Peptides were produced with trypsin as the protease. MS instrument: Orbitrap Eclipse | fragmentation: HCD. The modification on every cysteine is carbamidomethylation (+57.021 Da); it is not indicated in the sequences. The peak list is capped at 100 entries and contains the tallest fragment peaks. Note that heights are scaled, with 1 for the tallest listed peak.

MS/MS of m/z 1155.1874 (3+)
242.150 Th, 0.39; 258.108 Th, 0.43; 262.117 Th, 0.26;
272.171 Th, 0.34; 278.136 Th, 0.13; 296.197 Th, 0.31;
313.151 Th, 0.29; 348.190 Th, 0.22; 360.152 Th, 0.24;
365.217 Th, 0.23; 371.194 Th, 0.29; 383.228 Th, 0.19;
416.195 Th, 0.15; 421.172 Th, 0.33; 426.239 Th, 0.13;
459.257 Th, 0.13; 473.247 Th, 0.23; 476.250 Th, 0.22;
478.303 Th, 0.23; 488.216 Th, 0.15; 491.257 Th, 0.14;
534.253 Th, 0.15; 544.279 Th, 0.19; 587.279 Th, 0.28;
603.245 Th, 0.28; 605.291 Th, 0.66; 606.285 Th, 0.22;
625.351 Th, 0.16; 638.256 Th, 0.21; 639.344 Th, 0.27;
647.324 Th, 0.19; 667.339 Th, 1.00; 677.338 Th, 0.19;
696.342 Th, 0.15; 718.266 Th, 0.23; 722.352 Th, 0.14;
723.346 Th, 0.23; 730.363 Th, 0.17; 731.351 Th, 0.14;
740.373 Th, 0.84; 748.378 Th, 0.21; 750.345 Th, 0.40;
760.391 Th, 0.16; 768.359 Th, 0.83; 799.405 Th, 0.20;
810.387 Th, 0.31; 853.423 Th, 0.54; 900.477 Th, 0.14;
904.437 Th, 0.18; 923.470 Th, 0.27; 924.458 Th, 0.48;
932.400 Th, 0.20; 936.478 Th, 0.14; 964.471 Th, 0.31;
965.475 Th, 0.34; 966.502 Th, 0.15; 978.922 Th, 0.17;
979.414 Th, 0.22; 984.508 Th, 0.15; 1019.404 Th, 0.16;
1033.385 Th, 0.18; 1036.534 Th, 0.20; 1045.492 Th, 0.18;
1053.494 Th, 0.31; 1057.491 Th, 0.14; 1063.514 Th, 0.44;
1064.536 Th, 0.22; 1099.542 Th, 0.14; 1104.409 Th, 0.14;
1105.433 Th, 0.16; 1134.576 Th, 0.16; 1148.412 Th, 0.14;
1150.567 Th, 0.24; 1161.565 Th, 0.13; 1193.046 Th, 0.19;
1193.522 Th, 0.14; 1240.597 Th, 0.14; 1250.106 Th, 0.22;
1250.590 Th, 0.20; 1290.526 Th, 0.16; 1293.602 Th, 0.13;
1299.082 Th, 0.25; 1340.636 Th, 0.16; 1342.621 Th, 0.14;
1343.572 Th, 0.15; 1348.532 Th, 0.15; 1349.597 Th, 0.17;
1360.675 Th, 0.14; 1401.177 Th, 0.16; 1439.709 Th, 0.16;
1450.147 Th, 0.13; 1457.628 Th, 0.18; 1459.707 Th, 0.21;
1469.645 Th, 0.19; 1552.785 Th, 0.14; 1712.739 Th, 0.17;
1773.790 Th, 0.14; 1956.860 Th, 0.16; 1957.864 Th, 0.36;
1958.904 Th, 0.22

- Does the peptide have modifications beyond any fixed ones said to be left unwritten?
  None.

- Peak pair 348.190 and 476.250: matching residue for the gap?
  The interval measures 128.060 and matches glutamine (Q), residue mass 128.059.

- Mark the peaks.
  * 278.136 = y3
* 667.339 = y6
* 853.423 = y7
* 924.458 = y8
* 1053.494 = y9
* 1469.645 = y12
* 1712.739 = y14
* 1956.860 = y16
* 978.922 = y16++
* 348.190 = b3
* 476.250 = b4
* 605.291 = b5
* 768.359 = b6
* 964.471 = b8
* 1150.567 = b10
* 587.279 = b5-H2O
* 750.345 = b6-H2O
* 936.478 = a8
* 296.197 = internal PVV
* 360.152 = internal DPF
* 371.194 = internal IQE
* 383.228 = internal PVVS
* 421.172 = internal QEY
* 459.257 = internal YPVV
* 488.216 = internal PFDQ
* 491.257 = internal KNFT
* 534.253 = internal IQEY
* 625.351 = internal PVVSIE
* 718.266 = internal PFDQDD
* 965.475 = b8 isotope
* 1957.864 = y16 isotope

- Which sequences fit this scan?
  1. SFIQEYPVVSIEDPFDQDDWEAWKNFTAS, 0.99